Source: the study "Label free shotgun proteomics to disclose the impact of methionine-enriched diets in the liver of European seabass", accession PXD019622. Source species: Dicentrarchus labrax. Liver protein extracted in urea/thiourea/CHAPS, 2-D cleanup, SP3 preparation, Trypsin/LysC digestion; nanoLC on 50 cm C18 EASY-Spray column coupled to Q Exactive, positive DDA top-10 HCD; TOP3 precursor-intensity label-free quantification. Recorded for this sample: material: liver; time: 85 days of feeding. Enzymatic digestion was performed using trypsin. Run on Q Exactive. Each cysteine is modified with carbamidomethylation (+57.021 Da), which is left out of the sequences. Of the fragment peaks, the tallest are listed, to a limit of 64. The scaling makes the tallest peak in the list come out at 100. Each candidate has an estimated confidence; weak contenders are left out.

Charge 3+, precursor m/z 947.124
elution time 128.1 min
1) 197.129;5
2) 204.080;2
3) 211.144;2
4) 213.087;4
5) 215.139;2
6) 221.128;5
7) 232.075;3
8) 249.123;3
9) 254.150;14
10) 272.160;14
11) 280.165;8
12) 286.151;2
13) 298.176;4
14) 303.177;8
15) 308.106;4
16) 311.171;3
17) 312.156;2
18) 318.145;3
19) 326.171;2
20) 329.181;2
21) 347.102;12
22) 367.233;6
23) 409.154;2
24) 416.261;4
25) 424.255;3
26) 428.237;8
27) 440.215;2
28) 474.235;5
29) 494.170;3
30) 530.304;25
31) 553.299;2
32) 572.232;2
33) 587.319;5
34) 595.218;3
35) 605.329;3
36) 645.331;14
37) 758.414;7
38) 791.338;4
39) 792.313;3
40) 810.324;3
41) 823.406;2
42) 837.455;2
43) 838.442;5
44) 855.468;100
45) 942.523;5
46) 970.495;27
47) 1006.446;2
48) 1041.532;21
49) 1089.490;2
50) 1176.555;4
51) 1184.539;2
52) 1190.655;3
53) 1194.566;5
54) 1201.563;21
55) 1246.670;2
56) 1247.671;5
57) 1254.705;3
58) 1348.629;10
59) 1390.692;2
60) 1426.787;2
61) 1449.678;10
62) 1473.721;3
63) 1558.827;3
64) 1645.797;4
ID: GITIGYGTTENSPVTFCADPLDNIQR
Posterior probability: 99%
PTMs: only the fixed ones
Molecular formula: C122H191N33O43S
Monoisotopic mass: 2838.3494 Da
Bonds covered: 14 of 25
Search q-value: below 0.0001
Protein match: Medium-chain acyl-CoA ligase ACSF2, mitochondrial (acsf2, A0A8C4DG55)
Organism: Dicentrarchus labrax
Measured neutral mass: 2838.350 Da
Peak assignments:
* 197.129 = internal PV
* 204.080 = internal CA-CO
* 211.144 = internal PL
* 213.087 = internal DP
* 215.139 = internal IT
* 221.128 = internal TF-CO
* 232.075 = internal CA
* 249.123 = internal TF
* 254.150 = b3-H2O
* 272.160 = b3
* 280.165 = internal PVT-H2O
* 286.151 = y2-NH3
* 298.176 = internal PVT
* 303.177 = y2
* 308.106 = internal FC
* 326.171 = internal DPL
* 347.102 = internal CAD
* 367.233 = b4-H2O
* 409.154 = internal TFC
* 416.261 = y3
* 424.255 = b5-H2O
* 428.237 = y7²⁺
* 440.215 = internal PLDN
* 494.170 = internal FCAD
* 530.304 = y4
* 553.299 = internal PLDNI
* 587.319 = b6-H2O
* 605.329 = b6
* 645.331 = y5
* 758.414 = y6
* 823.406 = y14²⁺
* 837.455 = y7-H2O
* 838.442 = y7-NH3
* 855.468 = y7
* 970.495 = y8
* 1041.532 = y9
* 1176.555 = b12-H2O
* 1184.539 = y10-NH3
* 1194.566 = b12
* 1201.563 = y10
* 1348.629 = y11
* 1390.692 = b14
* 1449.678 = y12
* 1473.721 = b15-H2O
* 1645.797 = y14